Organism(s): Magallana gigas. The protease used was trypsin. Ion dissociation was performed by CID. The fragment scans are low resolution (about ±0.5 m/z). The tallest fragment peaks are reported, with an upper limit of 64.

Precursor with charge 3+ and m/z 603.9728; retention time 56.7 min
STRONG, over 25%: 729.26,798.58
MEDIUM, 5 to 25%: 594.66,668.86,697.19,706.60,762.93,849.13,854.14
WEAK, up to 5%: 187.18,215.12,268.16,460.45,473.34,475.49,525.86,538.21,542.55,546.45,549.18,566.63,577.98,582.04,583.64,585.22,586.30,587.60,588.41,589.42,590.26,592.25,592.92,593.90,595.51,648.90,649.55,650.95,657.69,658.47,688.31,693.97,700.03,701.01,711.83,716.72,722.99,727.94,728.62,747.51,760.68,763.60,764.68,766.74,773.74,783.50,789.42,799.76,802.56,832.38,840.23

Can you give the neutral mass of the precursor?
With 1.00728 as the proton mass, (m/z − 1.00728) × 3 = 1808.897 Da.

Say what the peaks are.
b2 215.12
y12-H2O 2+ 697.19
y12 2+ 706.60
y13 2+ 762.93
y14 2+ 798.58
y15 2+ 849.13

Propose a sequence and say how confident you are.
ITAIDMDQFSIDNAKK
Est. probability: 99%

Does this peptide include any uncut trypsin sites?
1 left uncut: after K15.